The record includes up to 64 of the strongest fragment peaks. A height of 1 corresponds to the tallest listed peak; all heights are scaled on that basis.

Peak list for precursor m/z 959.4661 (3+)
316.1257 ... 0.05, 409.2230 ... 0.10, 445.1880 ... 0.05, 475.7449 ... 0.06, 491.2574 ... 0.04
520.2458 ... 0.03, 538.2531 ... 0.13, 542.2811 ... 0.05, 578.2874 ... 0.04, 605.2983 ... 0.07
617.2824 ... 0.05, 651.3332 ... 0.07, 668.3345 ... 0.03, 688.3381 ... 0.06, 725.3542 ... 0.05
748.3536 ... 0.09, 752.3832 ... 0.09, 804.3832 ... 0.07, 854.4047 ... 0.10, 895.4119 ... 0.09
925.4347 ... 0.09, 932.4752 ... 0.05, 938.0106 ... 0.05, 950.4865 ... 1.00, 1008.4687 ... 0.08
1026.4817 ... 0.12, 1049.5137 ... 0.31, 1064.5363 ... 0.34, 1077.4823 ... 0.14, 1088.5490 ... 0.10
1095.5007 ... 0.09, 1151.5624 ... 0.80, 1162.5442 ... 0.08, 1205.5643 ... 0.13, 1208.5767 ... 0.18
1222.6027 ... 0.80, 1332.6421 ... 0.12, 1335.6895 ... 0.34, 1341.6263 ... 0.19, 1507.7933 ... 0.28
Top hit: VLYDSFEATSLDEALASNPTTLEFDK
How sure: 99%
PTMs: none | Formula: C128H194N28O47 | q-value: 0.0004 | Precursor neutral mass: 2875.376 Da | Stretches of unproven order: V1-D4, S10-D12, E13-A14, P19-T20, E23-K26
Fragment matches: 538.2531 = y4; 651.3332 = y5; 752.3832 = y6; 950.4865 = y8; 475.7449 = y8++; 1064.5363 = y9; 1151.5624 = y10; 1222.6027 = y11; 1335.6895 = y12; 668.3345 = y12++; 491.2574 = b4; 578.2874 = b5; 725.3542 = b6; 854.4047 = b7; 925.4347 = b8; 1026.4817 = b9; 1341.6263 = b12; 520.2458 = y4-H2O; 932.4752 = y8-H2O; 1205.5643 = y11-NH3; 1008.4687 = b9-H2O; 1095.5007 = b10-H2O; 1208.5767 = b11-H2O; 542.2811 = internal PTTLE

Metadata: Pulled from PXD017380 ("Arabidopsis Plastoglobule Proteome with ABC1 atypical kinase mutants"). Organism(s): Arabidopsis thaliana. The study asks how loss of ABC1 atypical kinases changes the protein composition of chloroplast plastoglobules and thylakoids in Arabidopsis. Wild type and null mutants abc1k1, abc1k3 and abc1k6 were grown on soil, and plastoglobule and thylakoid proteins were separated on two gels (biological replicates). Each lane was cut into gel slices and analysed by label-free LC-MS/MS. Conditions of this sample: strain: Col-0; time: 2.5 weeks growth; medium: soil, 16 hour photoperiod. The digest was prepared with trypsin. The instrument was Q Exactive.